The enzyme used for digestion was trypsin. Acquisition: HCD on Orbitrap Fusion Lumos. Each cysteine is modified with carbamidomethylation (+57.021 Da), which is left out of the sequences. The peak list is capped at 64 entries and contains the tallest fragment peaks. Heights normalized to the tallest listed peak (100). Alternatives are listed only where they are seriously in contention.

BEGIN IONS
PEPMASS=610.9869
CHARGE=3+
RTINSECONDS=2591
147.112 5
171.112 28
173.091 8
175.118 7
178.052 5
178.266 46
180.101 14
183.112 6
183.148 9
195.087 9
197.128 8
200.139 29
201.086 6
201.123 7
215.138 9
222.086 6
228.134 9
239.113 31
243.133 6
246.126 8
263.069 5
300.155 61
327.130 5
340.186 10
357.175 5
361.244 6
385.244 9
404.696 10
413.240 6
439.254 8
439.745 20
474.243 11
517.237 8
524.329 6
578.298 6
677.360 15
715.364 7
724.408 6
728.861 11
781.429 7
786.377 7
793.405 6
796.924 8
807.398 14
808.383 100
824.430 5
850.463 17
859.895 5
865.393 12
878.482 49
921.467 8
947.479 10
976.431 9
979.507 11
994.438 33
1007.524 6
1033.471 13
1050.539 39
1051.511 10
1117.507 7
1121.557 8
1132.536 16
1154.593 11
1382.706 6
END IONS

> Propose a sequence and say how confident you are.
THPIEVFEPGAEHIVR - very strong

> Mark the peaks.
y1 175.118
y4 524.329
y6 724.408
y7 781.429
y8 878.482
y8(2+) 439.745
y9 1007.524
y10 1154.593
y12 1382.706
y14(2+) 796.924
b2 239.113
b5 578.298
b6 677.360
b7 824.430
internal PIE 340.186
internal PIEV 439.254
internal PIEVFE 715.364

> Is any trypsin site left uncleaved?
Count: 0.

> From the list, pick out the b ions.
b2, b5, b6 and b7.

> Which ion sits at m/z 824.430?
The peak at m/z 824.430 is the ion b7, which here means the first 7 residues (THPIEVF), charge 1+.